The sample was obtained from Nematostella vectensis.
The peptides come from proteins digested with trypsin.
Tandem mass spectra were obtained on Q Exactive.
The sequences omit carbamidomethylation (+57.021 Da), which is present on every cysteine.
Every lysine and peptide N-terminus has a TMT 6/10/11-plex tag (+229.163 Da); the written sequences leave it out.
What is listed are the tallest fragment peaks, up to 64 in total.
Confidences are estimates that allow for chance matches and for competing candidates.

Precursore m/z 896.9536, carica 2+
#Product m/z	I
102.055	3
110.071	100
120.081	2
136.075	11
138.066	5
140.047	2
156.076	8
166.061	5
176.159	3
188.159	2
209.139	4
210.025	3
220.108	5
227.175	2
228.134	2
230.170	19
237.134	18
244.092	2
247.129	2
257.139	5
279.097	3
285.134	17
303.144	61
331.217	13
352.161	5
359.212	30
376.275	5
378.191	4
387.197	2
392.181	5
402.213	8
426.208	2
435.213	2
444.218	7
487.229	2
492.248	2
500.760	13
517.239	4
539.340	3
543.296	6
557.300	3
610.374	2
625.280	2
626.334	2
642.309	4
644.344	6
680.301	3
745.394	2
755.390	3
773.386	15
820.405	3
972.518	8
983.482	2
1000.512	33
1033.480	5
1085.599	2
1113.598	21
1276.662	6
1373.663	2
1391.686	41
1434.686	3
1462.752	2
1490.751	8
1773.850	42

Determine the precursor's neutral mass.
(m/z − 1.00728) × 2 = 1791.893 Da.

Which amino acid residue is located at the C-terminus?
Phenylalanine (F).

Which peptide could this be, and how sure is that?
#1 EPSTENLLYDVHF 0.99

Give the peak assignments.
102.055 [E immonium]; 110.071 [H immonium]; 120.081 [F immonium]; 136.075 [Y immonium]; 209.139 [VH-CO internal]; 227.175 [LL internal]; 228.134 [NL internal]; 230.170 [cleaved tag]; 237.134 [VH internal]; 244.092 [EN internal]; 279.097 [YD internal]; 285.134 [y2-H2O+]; 303.144 [y2+]; 331.217 [a1+]; 352.161 [DVH internal]; 359.212 [b1+]; 392.181 [LYD internal]; 402.213 [y3+]; 517.239 [y4+]; 543.296 [b3+]; 626.334 [b4-H2O+]; 642.309 [PSTENL internal]; 644.344 [b4+]; 680.301 [y5+]; 745.394 [a5+]; 773.386 [b5+]; 972.518 [a7+]; 983.482 [b7-NH3+]; 1000.512 [b7+]; 1085.599 [a8+]; 1113.598 [b8+]; 1276.662 [b9+]; 1373.663 [b10-H2O+]; 1391.686 [b10+]; 1434.686 [y12+]; 1462.752 [a11+]; 1490.751 [b11+]

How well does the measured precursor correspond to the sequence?
Calculated m/z 896.9514 implies an error of +2.5 ppm.

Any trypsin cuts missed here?
No site was missed.